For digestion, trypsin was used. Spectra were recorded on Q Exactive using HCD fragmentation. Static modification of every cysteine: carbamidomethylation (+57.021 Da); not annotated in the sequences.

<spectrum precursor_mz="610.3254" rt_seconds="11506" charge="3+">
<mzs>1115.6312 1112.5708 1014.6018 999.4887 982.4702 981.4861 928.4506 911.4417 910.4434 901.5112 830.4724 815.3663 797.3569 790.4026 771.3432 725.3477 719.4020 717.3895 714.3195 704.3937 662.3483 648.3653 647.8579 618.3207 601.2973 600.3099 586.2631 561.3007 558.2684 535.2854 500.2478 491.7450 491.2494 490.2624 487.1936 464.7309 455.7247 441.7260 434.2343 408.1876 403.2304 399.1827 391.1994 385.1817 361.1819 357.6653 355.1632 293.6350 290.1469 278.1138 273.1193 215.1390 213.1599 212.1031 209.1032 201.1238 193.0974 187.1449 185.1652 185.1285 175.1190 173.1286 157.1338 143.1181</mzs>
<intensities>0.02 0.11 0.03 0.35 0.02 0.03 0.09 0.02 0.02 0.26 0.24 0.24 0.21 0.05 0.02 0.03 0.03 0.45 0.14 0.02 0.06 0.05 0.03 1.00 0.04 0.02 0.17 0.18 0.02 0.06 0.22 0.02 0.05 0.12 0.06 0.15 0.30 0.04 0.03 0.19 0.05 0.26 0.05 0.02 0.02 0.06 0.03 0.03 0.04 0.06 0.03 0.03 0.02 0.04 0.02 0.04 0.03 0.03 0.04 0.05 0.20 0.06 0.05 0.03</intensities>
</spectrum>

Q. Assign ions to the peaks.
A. 175.1190 (y1 +R) | 290.1469 (y2 +D) | 403.2304 (y3 +L) | 490.2624 (y4 +S) | 561.3007 (y5 +A) | 618.3207 (y6 +G) | 717.3895 (y7 +V) | 830.4724 (y8 +L) | 901.5112 (y9 +A) | 1014.6018 (y10 +L) | 209.1032 (b2 +HA) | 487.1936 (b4 +DY) | 586.2631 (b5 +V) | 293.6350 (b5++) | 714.3195 (b6 +Q) | 357.6653 (b6++) | 815.3663 (b7 +T) | 408.1876 (b7++) | 928.4506 (b8 +L) | 464.7309 (b8++) | 999.4887 (b9 +A) | 500.2478 (b9++) | 1112.5708 (b10 +L) | 273.1193 (y2-NH3) | 600.3099 (y6-H2O) | 601.2973 (y6-NH3) | 797.3569 (b7-H2O) | 399.1827 (b7-H2O++) | 910.4434 (b8-H2O) | 455.7247 (b8-H2O++) | 981.4861 (b9-H2O) | 982.4702 (b9-NH3) | 558.2684 (a5) | 157.1338 (LA-CO internal) | 173.1286 (SL-CO internal) | 185.1285 (LA internal) | 185.1652 (LV-CO internal) | 187.1449 (TL-CO internal) | 201.1238 (SL internal) | 213.1599 (LV internal) | 215.1390 (TL internal) | 391.1994 (YVQ internal) | 911.4417 (b8-H2O M+1)

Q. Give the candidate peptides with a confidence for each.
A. HADYVQTLALVGASLDR
Confidence: 0.99

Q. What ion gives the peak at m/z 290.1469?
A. The ion at m/z 290.1469 is y2, corresponding to the last 2 residues (DR), charge 1+.

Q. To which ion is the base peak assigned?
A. mz=618.3207; ion=y6; description=the last 6 residues (GASLDR), charge 1+